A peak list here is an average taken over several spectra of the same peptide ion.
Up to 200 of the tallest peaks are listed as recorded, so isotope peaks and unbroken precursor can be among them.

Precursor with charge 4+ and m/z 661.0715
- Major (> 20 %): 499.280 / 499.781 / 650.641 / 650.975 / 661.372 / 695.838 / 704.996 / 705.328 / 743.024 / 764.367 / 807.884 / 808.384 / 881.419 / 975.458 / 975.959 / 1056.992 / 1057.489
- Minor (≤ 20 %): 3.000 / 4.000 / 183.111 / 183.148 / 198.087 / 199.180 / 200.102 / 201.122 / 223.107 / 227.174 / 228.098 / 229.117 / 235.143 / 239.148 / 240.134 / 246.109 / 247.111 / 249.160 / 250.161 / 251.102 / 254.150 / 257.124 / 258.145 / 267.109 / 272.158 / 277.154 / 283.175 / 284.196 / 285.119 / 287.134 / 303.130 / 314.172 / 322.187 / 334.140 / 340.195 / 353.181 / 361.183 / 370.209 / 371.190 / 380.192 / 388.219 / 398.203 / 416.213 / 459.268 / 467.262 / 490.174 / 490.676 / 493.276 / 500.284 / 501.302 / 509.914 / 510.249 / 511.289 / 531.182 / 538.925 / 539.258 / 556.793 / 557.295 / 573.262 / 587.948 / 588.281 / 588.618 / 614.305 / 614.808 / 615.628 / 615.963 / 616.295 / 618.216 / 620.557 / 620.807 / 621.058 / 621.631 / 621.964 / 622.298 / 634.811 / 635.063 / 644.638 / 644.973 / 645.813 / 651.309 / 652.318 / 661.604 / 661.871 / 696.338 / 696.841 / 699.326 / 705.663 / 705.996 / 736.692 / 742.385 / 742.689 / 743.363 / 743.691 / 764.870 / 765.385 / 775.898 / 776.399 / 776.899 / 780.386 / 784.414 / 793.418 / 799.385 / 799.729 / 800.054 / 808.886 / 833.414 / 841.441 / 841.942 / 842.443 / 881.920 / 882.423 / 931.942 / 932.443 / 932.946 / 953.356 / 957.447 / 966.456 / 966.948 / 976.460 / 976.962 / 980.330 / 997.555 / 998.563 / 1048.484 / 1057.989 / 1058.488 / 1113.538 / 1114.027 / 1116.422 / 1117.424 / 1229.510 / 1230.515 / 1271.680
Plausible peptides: {"SGTGLLYSTFSHYDDVRPGEVGQR": "99%"}
Modifications: none | Matched intensity: 75% | Backbone bonds with an ion: 15 of 23 | Protein match: Large ribosomal subunit assembly factor BipA (bipA, P0DTT0) | Location: 460-483
Assignments: int LL-CO = 199.180 | int EV-CO = 201.122 | int YS-CO = 223.107 | int LL = 227.174 | b3-H2O = 228.098 | int EV = 229.117 | b3 = 246.109 | int LY-CO = 249.160 | int LY-CO isotope = 250.161 | int YS = 251.102 | int TGL-H2O = 254.150 | int TGL = 272.158 | int LY = 277.154 | int GLL = 284.196 | b4-H2O = 285.119 | b4 = 303.130 | a5 = 388.219 | b5-H2O = 398.203 | b5 = 416.213 | y4 = 459.268 | y9 2+ = 499.280 | y9 2+ isotope = 499.781 | y9 2+ 2nd isotope = 500.284 | y13 3+ = 509.914 | y13 3+ isotope = 510.249 | b6-H2O = 511.289 | int HYDD = 531.182 | y14 3+ = 538.925 | y14 3+ isotope = 539.258 | y10 2+ = 556.793 | y10 2+ isotope = 557.295 | y15 3+ = 587.948 | y15 3+ isotope = 588.281 | y15 3+ 2nd isotope = 588.618 | y11 2+ = 614.305 | y11 2+ isotope = 614.808 | y16 3+ = 621.631 | y16 3+ isotope = 621.964 | y16 3+ 2nd isotope = 622.298 | y17 3+ = 650.641 | y17 3+ isotope = 650.975 | y17 3+ 2nd isotope = 651.309 | y12 2+ = 695.838 | y12 2+ isotope = 696.338 | y12 2+ 2nd isotope = 696.841 | y18 3+ = 704.996 | y18 3+ isotope = 705.328 | y18 3+ 2nd isotope = 705.663 | y18 3+ 3rd isotope = 705.996 | y7 = 742.385 | y19 3+ = 742.689 | y19 3+ isotope = 743.024 | y19 3+ 2nd isotope = 743.363 | y19 3+ 3rd isotope = 743.691 | y13 2+ = 764.367 | y13 2+ isotope = 764.870 | y21 3+ = 799.385 | y21 3+ isotope = 799.729 | y21 3+ 2nd isotope = 800.054 | y14 2+ = 807.884 | y14 2+ isotope = 808.384 | y14 2+ 2nd isotope = 808.886 | y15 2+ = 881.419 | y15 2+ isotope = 881.920 | y15 2+ 2nd isotope = 882.423 | y16 2+ = 931.942 | y16 2+ isotope = 932.443 | y16 2+ 2nd isotope = 932.946 | y17-H2O 2+ = 966.456 | y17-H2O 2+ isotope = 966.948 | y17 2+ = 975.458 | y17 2+ isotope = 975.959 | y17 2+ 2nd isotope = 976.460 | y17 2+ 3rd isotope = 976.962 | y9 = 997.555 | y9 isotope = 998.563 | y18-NH3 2+ = 1048.484 | y18 2+ = 1056.992 | y18 2+ isotope = 1057.489 | y18 2+ 2nd isotope = 1057.989 | y18 2+ 3rd isotope = 1058.488 | y19 2+ = 1113.538 | y19 2+ isotope = 1114.027

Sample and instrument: The sample comes from Escherichia coli. Acquired with HCD fragmentation.